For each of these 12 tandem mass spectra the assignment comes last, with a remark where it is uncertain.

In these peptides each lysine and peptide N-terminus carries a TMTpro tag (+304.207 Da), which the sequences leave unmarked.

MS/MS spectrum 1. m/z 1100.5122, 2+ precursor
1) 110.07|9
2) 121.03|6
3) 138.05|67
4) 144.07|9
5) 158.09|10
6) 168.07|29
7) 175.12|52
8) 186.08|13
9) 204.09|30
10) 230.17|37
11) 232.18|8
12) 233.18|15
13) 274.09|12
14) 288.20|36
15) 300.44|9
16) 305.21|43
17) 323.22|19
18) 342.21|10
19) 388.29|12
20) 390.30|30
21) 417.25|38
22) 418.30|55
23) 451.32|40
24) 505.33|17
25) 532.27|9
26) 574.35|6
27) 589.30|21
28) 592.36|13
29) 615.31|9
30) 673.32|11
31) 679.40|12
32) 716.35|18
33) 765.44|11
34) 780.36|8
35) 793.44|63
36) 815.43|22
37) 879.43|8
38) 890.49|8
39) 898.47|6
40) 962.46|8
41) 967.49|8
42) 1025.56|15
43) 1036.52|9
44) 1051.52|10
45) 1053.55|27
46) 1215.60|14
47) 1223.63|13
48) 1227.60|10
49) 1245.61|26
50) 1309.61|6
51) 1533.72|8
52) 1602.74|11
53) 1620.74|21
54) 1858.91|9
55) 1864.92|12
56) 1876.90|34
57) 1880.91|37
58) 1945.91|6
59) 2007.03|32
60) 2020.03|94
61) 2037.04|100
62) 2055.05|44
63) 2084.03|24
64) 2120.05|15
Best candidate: ISSSNPYST[+79.9663]VTM[+15.9949]DELR
Match confidence: 85%
Alternative assignments: ISSSNPYS[+79.9663]TVTM[+15.9949]DELR (prob. 10%)
Fragment annotation (top candidate): 175.12 [y1], 288.20 [y2], 417.25 [y3], 532.27 [y4], 780.36 [y6], 879.43 [y7], 418.30 [b1], 505.33 [b2], 592.36 [b3], 679.40 [b4], 793.44 [b5], 890.49 [b6], 1053.55 [b7], 158.09 [y1-17], 615.31 [y5-64], 716.35 [y6-64], 815.43 [y7-64], 962.46 [y8-98], 1309.61 [y11-98], 574.35 [b3-18], 1223.63 [b9-98], 390.30 [a1], 765.44 [a5], 1025.56 [a7], 1051.52 [precursor-98^2+], 305.21 [intact tag]

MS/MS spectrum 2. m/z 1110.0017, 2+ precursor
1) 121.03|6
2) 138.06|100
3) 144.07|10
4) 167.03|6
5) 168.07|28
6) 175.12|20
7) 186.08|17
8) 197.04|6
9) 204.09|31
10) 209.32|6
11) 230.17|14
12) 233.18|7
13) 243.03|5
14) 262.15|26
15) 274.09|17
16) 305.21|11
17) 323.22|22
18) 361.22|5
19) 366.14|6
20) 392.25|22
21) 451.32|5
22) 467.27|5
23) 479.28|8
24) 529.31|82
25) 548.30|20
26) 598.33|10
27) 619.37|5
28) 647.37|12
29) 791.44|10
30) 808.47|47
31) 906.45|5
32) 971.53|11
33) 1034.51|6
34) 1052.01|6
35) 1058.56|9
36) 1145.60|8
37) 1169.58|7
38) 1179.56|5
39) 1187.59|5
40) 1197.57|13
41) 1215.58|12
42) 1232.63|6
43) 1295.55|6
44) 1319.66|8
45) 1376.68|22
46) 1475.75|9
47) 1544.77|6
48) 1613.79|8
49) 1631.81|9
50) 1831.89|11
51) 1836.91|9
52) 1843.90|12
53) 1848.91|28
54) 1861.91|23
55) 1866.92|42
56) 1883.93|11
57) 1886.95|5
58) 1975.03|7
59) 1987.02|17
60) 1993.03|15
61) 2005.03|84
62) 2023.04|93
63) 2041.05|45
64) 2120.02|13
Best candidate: SSS[+79.9663]VGSSSSYPIS[+79.9663]PAVSR
Match confidence: 98%
Fragment annotation: 175.12 [y1], 262.15 [y2], 361.22 [y3], 529.31 [y5], 906.45 [y8], 392.25 [b1], 479.28 [b2], 598.33 [y6-98], 808.47 [y8-98], 971.53 [y9-98], 1058.56 [y10-98], 1145.60 [y11-98], 1232.63 [y12-98], 1319.66 [y13-98], 1376.68 [y14-98], 1475.75 [y15-98], 548.30 [b3-98], 647.37 [b4-98], 1215.58 [b10-98], 1295.55 [b10-18], 305.21 [intact tag]

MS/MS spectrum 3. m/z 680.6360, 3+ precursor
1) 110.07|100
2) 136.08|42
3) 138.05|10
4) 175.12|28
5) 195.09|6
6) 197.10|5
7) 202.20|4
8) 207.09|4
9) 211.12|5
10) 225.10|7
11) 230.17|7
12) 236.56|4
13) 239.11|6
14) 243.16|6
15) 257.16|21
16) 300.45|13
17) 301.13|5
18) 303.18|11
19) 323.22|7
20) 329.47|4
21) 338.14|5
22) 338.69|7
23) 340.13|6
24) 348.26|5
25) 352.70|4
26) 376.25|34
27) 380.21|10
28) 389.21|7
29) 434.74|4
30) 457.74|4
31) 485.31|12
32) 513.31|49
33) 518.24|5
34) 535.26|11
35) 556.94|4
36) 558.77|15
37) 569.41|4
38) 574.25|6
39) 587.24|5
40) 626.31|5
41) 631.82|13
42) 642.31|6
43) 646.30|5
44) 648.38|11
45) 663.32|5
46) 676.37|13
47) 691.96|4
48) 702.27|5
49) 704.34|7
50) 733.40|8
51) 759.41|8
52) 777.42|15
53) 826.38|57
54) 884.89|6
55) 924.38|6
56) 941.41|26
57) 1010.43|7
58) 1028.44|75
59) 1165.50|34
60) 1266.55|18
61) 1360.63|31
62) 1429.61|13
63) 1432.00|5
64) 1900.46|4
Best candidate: AHYTHSDYQYS[+79.9663]QR
Match confidence: 99%
Fragment annotation: 175.12 [y1], 303.18 [y2], 376.25 [b1], 513.31 [b2], 257.16 [b2^2+], 676.37 [b3], 338.69 [b3^2+], 777.42 [b4], 389.21 [b4^2+], 457.74 [b5^2+], 558.77 [b7^2+], 704.34 [b9^2+], 535.26 [y4-98], 663.32 [y5-98], 826.38 [y6-98], 941.41 [y7-98], 1028.44 [y8-98], 1165.50 [y9-98], 1266.55 [y10-98], 1429.61 [y11-98], 759.41 [b4-18], 380.21 [b4-18^2+], 924.38 [b12-18^2+], 348.26 [a1], 485.31 [a2], 648.38 [a3], 197.10 [internal-HS-28], 207.09 [internal-HS-18], 211.12 [internal-TH-28], 225.10 [internal-HS], 239.11 [internal-TH], 301.13 [internal-HY], 340.13 [internal-HSD], 110.07 [Imm-H], 136.08 [Imm-Y]

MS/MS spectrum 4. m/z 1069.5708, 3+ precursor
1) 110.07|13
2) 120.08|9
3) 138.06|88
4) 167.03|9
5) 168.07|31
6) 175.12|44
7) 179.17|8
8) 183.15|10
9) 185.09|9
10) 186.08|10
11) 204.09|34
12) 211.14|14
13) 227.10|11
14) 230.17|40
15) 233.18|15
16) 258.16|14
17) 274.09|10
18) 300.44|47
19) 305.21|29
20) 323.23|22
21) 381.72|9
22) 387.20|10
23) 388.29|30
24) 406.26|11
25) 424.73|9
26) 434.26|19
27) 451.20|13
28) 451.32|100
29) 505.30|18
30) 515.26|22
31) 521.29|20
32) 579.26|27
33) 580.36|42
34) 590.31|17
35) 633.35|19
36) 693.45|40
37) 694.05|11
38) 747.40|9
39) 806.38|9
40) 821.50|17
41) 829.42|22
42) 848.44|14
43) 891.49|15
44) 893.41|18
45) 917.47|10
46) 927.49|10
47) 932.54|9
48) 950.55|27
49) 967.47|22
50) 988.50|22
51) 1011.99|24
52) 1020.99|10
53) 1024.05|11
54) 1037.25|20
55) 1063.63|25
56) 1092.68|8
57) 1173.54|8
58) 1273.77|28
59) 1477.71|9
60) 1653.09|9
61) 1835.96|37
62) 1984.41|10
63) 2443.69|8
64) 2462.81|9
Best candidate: TDS[+79.9663]VKTPESEGNPLLEQLEK
Match confidence: 65%
Alternative assignments: TDSVKT[+79.9663]PESEGNPLLEQLEK (prob. 25%); TDSVKTPES[+79.9663]EGNPLLEQLEK (prob. 5%)
Fragment annotation (top candidate): 451.32 [y1], 580.36 [y2], 693.45 [y3], 821.50 [y4], 950.55 [y5], 1063.63 [y6], 1273.77 [y8], 406.26 [b1], 521.29 [b2], 967.47 [b12^2+], 932.54 [y5-18], 590.31 [b3-98], 1835.96 [b12-98], 305.21 [intact tag]

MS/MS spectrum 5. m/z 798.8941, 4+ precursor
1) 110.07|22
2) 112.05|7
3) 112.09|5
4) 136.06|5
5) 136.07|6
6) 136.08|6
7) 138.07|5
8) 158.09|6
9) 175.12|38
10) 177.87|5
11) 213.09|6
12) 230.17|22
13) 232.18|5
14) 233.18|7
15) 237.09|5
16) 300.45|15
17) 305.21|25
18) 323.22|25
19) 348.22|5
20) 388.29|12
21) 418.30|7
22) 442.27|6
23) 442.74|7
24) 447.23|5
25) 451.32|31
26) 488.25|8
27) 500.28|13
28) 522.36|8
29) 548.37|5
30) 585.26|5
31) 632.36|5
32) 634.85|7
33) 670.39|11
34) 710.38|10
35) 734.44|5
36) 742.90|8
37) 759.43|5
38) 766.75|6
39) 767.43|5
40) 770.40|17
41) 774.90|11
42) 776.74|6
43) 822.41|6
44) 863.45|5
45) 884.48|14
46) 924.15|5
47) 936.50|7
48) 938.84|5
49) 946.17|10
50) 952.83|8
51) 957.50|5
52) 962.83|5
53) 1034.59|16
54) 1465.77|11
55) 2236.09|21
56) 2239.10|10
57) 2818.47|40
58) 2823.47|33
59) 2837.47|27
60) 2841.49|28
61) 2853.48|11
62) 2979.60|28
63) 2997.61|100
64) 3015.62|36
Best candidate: HLDVDLDRQSLS[+79.9663]S[+79.9663]IDKNPSER
Match confidence: 35%
Alternative assignments: HLDVDLDRQS[+79.9663]LS[+79.9663]SIDKNPSER (prob. 35%); HLDVDLDRQS[+79.9663]LSS[+79.9663]IDKNPSER (prob. 20%)
Fragment annotation (top candidate): 175.12 [y1], 488.25 [y4], 1034.59 [y6], 442.27 [b1], 670.39 [b3], 884.48 [b5], 442.74 [b5^2+], 634.85 [b8^2+], 158.09 [y1-17], 585.26 [y5-17], 1465.77 [b10-18], 110.07 [Imm-H], 112.09 [Imm-R-17], 305.21 [intact tag]

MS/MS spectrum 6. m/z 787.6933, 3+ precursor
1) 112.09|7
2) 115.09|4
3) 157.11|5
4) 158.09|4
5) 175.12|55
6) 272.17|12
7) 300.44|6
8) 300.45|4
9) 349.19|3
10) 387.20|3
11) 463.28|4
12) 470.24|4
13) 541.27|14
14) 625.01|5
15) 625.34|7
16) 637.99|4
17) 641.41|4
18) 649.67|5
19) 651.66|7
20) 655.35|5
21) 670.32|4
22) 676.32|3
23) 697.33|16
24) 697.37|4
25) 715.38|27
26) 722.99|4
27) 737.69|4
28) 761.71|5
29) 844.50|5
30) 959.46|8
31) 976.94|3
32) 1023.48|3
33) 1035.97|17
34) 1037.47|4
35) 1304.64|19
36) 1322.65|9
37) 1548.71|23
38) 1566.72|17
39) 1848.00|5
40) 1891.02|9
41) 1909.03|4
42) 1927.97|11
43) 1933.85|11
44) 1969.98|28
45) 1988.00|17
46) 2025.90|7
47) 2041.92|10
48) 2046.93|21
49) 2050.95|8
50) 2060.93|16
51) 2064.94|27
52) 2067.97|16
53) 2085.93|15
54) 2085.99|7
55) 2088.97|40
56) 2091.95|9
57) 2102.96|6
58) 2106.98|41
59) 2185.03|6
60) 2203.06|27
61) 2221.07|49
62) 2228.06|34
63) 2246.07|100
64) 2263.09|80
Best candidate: ASVRGSSEEDEDART[+79.9663]PDR
Match confidence: 70%
Alternative assignments: ASVRGSS[+79.9663]EEDEDARTPDR (prob. 10%); ASVRGS[+79.9663]SEEDEDARTPDR (prob. 10%)
Fragment annotation (top candidate): 175.12 [y1], 387.20 [y3], 463.28 [b2], 1322.65 [b10], 1566.72 [b12], 157.11 [y1-18], 158.09 [y1-17], 470.24 [y4-98], 697.37 [y6-98], 349.19 [y6-98^2+], 844.50 [b6-18], 1304.64 [b10-18], 1548.71 [b12-18], 2088.97 [b17-98], 112.09 [Imm-R-17]

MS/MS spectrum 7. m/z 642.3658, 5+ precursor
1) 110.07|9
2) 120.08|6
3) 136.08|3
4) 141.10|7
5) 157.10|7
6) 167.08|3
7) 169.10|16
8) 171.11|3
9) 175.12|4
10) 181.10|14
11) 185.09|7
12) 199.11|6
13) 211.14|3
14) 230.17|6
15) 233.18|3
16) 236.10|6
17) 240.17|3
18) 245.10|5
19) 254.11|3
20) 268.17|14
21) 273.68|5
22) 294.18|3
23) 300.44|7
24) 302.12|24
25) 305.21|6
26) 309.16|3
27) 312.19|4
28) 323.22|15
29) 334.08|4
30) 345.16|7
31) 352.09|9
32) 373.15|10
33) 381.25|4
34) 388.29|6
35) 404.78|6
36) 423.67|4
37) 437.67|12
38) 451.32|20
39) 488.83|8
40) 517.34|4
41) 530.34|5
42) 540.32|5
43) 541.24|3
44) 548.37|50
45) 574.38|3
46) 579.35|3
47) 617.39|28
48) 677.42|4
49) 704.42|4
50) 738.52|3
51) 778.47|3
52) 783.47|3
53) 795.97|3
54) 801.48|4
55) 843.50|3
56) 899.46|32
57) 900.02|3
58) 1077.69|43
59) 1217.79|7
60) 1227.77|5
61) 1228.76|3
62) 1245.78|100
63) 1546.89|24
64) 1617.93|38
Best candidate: KAPATPAPM[+15.9949]GAPTLPAVIPSS[+79.9663]PK
Match confidence: 95%
Fragment annotation: 451.32 [y1], 548.37 [y2], 899.46 [y5], 404.78 [b2^2+], 488.83 [b4^2+], 1077.69 [b5], 1245.78 [b7], 1546.89 [b10], 1617.93 [b11], 617.39 [y3-98], 704.42 [y4-98], 801.48 [y5-98], 530.34 [b5-18^2+], 1227.77 [b7-18], 1228.76 [b7-17], 1217.79 [a7], 141.10 [internal-AP-28], 157.10 [internal-PS-28], 167.08 [internal-PS-18], 169.10 [internal-AP], 171.11 [internal-AV], 181.10 [internal-TP-18], 185.09 [internal-PS], 199.11 [internal-TP], 211.14 [internal-LP], 245.10 [internal-PM[+15.9949]], 268.17 [internal-PAV], 294.18 [internal-PTL-18], 302.12 [internal-PM[+15.9949]G], 312.19 [internal-PTL], 334.08 [internal-PSS[+79.9663]-18], 352.09 [internal-PSS[+79.9663]], 373.15 [internal-APM[+15.9949]G], 381.25 [internal-LPAV], 541.24 [internal-PAPM[+15.9949]GA], 579.35 [internal-PTLPAV], 305.21 [intact tag]

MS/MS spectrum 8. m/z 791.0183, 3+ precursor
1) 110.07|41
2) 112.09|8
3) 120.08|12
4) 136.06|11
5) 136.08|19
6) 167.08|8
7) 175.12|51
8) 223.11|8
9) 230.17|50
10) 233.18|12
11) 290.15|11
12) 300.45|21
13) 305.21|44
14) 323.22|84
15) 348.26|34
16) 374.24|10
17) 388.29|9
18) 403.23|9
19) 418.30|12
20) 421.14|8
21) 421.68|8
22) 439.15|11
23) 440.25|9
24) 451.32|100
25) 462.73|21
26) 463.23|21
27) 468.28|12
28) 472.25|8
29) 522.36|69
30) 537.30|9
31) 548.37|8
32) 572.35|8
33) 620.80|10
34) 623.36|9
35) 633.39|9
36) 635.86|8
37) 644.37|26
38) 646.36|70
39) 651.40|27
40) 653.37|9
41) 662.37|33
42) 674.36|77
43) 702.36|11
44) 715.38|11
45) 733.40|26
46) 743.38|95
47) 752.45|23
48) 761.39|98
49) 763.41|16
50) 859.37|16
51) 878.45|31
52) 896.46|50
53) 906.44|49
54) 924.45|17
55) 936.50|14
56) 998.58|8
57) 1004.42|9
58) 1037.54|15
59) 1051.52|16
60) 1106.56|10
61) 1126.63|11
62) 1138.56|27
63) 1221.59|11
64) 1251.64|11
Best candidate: YS[+79.9663]HSYLSDS[+79.9663]DTEAK
Match confidence: 90%
Fragment annotation: 451.32 [y1], 522.36 [y2], 651.40 [y3], 752.45 [y4], 468.28 [b1], 859.37 [b4], 633.39 [y3-18], 936.50 [y6-98], 1051.52 [y7-98], 1138.56 [y8-98], 1251.64 [y9-98], 537.30 [b2-98], 674.36 [b3-98], 761.39 [b4-98], 924.45 [b5-98], 1004.42 [b5-18], 462.73 [b5-98^2+], 1037.54 [b6-98], 110.07 [Imm-H], 136.08 [Imm-Y], 305.21 [intact tag], 463.23 [b5-98^2+ isotope]

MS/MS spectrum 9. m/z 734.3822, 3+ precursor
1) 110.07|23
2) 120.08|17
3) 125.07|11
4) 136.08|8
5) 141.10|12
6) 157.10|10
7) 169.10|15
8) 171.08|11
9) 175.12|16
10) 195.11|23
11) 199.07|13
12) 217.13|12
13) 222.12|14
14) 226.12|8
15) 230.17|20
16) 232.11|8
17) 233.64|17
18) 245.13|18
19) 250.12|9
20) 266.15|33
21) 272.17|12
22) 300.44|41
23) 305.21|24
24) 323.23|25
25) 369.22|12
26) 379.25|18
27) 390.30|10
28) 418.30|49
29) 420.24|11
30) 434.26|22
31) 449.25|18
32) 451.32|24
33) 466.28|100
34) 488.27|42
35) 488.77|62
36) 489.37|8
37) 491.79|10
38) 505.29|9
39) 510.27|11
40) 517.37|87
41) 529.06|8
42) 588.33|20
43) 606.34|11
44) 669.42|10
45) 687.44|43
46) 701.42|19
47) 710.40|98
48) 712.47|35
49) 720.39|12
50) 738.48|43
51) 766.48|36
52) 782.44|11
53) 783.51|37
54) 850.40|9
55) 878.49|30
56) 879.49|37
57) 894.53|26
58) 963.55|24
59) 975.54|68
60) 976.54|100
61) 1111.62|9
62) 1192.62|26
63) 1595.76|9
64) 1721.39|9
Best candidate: LVTS[+79.9663]PQSEPPAPFPPPR
Match confidence: 75%
Alternative assignments: LVT[+79.9663]SPQSEPPAPFPPPR (prob. 15%); LVTSPQS[+79.9663]EPPAPFPPPR (prob. 5%)
Fragment annotation (top candidate): 175.12 [y1], 272.17 [y2], 369.22 [y3], 466.28 [y4], 233.64 [y4^2+], 710.40 [y6], 878.49 [y8], 975.54 [y9], 488.27 [y9^2+], 418.30 [b1], 517.37 [b2], 449.25 [y4-17], 687.44 [b4-98], 390.30 [a1], 489.37 [a2], 266.15 [internal-PPA], 510.27 [internal-PPAPF], 120.08 [Imm-F], 305.21 [intact tag]

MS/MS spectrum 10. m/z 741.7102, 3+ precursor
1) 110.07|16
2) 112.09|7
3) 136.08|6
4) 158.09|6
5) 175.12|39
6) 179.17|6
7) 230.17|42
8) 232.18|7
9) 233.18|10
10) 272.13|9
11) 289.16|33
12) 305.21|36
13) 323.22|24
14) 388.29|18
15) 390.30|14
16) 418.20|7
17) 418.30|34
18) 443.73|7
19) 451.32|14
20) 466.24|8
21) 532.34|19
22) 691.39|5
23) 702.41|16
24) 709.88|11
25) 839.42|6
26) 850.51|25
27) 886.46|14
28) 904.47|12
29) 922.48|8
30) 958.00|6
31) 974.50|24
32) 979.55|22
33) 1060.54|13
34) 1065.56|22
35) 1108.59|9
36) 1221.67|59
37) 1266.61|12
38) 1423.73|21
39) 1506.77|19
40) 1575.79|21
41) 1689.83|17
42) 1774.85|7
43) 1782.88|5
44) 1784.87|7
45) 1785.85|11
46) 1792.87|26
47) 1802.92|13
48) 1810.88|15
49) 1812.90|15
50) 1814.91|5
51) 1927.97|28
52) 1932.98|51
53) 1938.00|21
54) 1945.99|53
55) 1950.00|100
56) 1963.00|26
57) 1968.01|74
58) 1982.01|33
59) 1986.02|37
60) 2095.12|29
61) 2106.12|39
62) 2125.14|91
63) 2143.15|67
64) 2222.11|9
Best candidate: LNST[+79.9663]SDIEEKENR
Match confidence: 60%
Alternative assignments: LNS[+79.9663]TSDIEEKENR (prob. 35%)
Fragment annotation (top candidate): 175.12 [y1], 289.16 [y2], 418.20 [y3], 850.51 [y4], 979.55 [y5], 1108.59 [y6], 1221.67 [y7], 1423.73 [y9], 418.30 [b1], 532.34 [b2], 158.09 [y1-17], 272.13 [y2-17], 1506.77 [y10-98], 702.41 [b4-98], 904.47 [b6-98], 390.30 [a1], 691.39 [internal-EEK], 112.09 [Imm-R-17], 305.21 [intact tag]

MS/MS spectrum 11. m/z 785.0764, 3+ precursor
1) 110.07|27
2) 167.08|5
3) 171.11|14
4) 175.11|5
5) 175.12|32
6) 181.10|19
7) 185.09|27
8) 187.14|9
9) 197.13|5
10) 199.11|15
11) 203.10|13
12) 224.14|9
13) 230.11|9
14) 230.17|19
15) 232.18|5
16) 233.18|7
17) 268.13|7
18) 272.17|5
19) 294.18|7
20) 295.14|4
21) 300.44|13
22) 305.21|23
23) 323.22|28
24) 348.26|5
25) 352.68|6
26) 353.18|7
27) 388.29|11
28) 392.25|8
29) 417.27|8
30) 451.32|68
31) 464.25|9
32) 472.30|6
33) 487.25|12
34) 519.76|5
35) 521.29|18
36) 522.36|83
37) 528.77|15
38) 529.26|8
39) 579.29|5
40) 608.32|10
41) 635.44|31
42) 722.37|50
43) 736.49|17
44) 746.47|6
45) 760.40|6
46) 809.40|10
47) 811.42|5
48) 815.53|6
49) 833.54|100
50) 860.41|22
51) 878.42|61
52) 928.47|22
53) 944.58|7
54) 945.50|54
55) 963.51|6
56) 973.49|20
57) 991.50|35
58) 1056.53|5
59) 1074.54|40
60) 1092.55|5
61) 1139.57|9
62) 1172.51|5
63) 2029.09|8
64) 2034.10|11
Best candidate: SESNSS[+79.9663]ITTTQPTIAK
Match confidence: 90%
Fragment annotation: 451.32 [y1], 522.36 [y2], 635.44 [y3], 736.49 [y4], 833.54 [y5], 417.27 [y5^2+], 392.25 [b1], 521.29 [b2], 608.32 [b3], 722.37 [b4], 809.40 [b5], 815.53 [y5-18], 944.58 [y6-17], 472.30 [y6-18^2+], 878.42 [b6-98], 991.50 [b7-98], 1092.55 [b8-98], 1172.51 [b8-18], 171.11 [internal-PT-28], 175.11 [internal-TT-28], 181.10 [internal-PT-18], 185.09 [internal-TT-18], 199.11 [internal-PT], 203.10 [internal-TT], 230.11 [internal-TQ], 305.21 [intact tag]

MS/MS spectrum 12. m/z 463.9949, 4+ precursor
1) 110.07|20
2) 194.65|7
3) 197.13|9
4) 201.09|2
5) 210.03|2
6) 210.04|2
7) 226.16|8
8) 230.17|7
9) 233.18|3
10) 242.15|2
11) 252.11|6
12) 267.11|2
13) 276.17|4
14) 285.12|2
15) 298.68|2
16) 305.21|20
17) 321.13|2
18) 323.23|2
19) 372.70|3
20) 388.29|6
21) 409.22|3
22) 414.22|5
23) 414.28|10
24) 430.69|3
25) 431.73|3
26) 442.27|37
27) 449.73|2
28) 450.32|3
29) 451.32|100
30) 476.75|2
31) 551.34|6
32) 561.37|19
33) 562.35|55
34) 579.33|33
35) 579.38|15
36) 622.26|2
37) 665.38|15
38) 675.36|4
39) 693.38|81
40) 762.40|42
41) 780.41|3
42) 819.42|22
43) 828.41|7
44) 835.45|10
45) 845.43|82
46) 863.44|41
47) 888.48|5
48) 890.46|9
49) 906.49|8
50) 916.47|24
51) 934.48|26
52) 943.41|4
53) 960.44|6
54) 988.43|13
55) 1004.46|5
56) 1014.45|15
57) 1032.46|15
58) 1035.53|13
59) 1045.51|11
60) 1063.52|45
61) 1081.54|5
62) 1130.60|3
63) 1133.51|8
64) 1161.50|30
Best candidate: HHNS[+79.9663]TAELQK
Match confidence: 80%
Alternative assignments: HHNST[+79.9663]AELQK (prob. 20%)
Fragment annotation (top candidate): 451.32 [y1], 226.16 [y1^2+], 579.38 [y2], 442.27 [b1], 579.33 [b2], 693.38 [b3], 430.69 [b4^2+], 1032.46 [b6], 1161.50 [b7], 561.37 [y2-18], 562.35 [y2-17], 675.36 [b3-18], 762.40 [b4-98], 863.44 [b5-98], 943.41 [b5-18], 934.48 [b6-98], 1014.45 [b6-18], 1063.52 [b7-98], 414.28 [a1], 551.34 [a2], 665.38 [a3], 1004.46 [a6], 1133.51 [a7], 201.09 [internal-AE], 242.15 [internal-LQ], 252.11 [internal-HN], 110.07 [Imm-H], 305.21 [intact tag]

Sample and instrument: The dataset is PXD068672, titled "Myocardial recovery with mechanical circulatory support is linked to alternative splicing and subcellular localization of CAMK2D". The origin of the sample is Homo sapiens. Digestion enzyme: trypsin. Acquisition instrument: Q Exactive HF-X. The software merged each recognised isotope cluster into one peak at charge 1.